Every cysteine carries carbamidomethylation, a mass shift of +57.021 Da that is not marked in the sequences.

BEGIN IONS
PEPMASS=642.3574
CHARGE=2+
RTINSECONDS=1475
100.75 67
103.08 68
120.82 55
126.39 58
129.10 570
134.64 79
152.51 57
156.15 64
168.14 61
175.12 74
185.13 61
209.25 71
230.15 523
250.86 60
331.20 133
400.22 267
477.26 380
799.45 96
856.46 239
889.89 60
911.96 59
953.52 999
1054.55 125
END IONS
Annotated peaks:
* 175.12 = y1 +R
* 799.45 = y8
* 400.22 = y8++
* 856.46 = y9 +G
* 953.52 = y10 +P
* 477.26 = y10++
* 1054.55 = y11 +T
* 230.15 = b2 +TK
* 331.20 = b3 +T
* 185.13 = int. AL
Peptide call: TKTPGPGAQSALR
Match confidence: highly likely, 90%
Modifications: none
Monoisotopic mass: 1282.6993 Da
Precursor error: +0.7 ppm
Share of listed intensity explained: 69%
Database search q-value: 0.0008
Protein: Small ribosomal subunit protein uS11 (RPS14, P62263)
Location: 105-117
Protein's organism: Homo sapiens
Observed mass: 1282.700 Da
Order taken from the database: T1-K2, P6-L12

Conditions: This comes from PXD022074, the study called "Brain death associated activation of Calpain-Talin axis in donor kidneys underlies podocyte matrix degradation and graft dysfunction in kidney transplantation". The specimen is from Homo sapiens. Sample conditions: run type: fraction series; material: kidney cortex biopsy, pooled; fraction: gel slice 22. The proteins were cleaved with trypsin. Recorded on Q Exactive HF.